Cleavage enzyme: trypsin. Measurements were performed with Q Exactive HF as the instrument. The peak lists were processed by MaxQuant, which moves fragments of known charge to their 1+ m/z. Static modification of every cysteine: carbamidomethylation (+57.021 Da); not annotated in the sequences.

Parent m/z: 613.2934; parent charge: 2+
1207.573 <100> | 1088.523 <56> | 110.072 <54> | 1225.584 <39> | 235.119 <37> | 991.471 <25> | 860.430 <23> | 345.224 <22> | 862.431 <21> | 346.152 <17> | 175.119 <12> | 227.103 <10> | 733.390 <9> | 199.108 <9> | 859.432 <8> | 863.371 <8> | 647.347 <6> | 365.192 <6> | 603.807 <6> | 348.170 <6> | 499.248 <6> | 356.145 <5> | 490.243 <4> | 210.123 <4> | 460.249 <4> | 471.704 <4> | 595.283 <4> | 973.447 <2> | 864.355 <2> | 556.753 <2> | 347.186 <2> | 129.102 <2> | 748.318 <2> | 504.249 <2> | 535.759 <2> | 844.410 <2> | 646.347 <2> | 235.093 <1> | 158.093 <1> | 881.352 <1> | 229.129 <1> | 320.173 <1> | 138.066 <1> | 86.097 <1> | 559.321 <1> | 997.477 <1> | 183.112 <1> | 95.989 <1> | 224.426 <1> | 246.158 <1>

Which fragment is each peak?
175.119 = y1, 246.158 = y2, 345.224 = y3, 460.249 = y4, 559.321 = y5, 646.347 = y6, 733.390 = y7, 862.431 = y8, 991.471 = y9, 1088.523 = y10, 235.119 = b2, 881.352 = b8, 158.093 = y1-NH3, 229.129 = y2-NH3, 844.410 = y8-H2O, 973.447 = y9-H2O, 535.759 = y10-H2O 2+, 346.152 = b3-H2O, 748.318 = b7-H2O, 1225.584 = parent, 199.108 = internal PE-CO, 227.103 = internal PE, 356.145 = internal PEE, 110.072 = H immonium

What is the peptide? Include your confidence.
{"HPEESSVDVAR": 0.99}

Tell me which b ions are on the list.
b2 and b8.

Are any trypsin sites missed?
Missed sites: 0.

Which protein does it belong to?
Pyrimidine-specific carbamoyl phosphate synthase-aspartate carbamoyl transferase (BJF96_g2383, A0AA44WM57), residues 2030 to 2040 (shared; other genes: 1).